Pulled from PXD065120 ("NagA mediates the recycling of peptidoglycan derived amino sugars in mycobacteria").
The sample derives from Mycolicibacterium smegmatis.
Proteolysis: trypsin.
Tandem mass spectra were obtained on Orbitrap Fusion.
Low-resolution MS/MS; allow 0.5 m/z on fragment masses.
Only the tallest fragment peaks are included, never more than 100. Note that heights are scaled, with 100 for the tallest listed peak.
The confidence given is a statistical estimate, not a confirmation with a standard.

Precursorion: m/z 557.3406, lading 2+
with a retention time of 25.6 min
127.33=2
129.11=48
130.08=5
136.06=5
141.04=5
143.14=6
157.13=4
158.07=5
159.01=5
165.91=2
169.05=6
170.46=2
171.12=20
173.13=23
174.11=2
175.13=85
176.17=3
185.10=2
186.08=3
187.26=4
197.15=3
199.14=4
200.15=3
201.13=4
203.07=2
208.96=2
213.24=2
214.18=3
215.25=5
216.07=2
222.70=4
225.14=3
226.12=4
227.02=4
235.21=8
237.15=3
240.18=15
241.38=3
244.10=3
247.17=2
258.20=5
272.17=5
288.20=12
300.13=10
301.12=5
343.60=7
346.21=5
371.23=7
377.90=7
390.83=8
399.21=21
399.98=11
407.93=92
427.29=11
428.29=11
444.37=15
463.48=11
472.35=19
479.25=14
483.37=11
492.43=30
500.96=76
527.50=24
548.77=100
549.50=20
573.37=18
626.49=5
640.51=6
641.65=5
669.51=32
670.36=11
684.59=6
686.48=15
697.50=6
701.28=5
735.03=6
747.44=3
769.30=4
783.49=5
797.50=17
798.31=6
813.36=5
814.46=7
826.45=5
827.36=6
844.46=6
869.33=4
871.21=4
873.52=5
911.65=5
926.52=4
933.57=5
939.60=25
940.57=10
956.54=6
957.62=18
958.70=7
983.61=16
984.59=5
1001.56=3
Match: IGEKLELRR
Reliability: very strong
Lower-ranked matches: none close
Molecular formula: C48H88N16O14 | Theoretical neutral mass: 1112.6666 Da | Precursor error: +0.0 ppm | Cleavages seen: 8 of 8 | Observed mass: 1112.667 Da
Fragment assignments:
548.77  precursor-18(2+)
407.93  y(6)(2+)
175.13  y(1)
500.96  y(8)(2+)
939.60  b(8)
171.12  b(2)
472.35  y(7)(2+)
573.37  y(4)
797.50  y(6)-17
983.61  y(8)-17
444.37  y(3)
686.48  y(5)
427.29  y(3)-17
463.48  y(7)-18(2+)
428.29  b(4)
940.57  b(8)+i
300.13  b(3)
814.46  y(6)
798.31  y(6)-17+i
143.14  a(2)
984.59  y(8)-17+i
158.07  y(1)-17
783.49  b(7)
272.17  a(3)
926.52  y(7)-17
157.13  y(1)-18